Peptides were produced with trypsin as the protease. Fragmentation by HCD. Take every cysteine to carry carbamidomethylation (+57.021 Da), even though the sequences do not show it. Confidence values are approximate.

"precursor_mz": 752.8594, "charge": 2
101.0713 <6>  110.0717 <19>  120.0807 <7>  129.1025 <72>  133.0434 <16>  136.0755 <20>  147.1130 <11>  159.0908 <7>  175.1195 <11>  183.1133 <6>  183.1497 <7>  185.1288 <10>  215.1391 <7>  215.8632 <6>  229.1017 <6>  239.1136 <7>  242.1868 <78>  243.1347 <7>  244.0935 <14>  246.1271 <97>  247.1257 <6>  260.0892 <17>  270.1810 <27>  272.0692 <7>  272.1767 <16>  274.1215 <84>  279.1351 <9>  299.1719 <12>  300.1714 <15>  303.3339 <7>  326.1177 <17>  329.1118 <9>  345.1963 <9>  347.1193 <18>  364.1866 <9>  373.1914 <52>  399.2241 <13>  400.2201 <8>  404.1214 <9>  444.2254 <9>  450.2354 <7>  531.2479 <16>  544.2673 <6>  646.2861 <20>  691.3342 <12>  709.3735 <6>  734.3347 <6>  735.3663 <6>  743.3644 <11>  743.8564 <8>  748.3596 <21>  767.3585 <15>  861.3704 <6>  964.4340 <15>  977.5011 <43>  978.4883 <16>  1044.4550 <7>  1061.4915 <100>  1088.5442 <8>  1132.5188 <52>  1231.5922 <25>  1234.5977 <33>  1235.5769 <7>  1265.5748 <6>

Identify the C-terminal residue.
Lysine (K).

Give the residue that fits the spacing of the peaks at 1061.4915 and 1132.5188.
The peaks are 71.0273 apart, matching alanine (A) with residue mass 71.0371.

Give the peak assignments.
imm(F) (120.08) | y1-H2O (129.10) | a1 (133.04) | y1 (147.11) | a2 (246.13) | b2 (274.12) | a3 (345.20) | b3 (373.19) | b4 (444.23) | y10++ (531.25) | y6 (691.33) | precursor-H2O++ (743.86) | y7 (748.36) | y9 (964.43) | y10-NH3 (1044.46) | y10 (1061.49) | y11 (1132.52) | y12 (1231.59)

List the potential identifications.
CLVAPSEGPNGFEK (99%)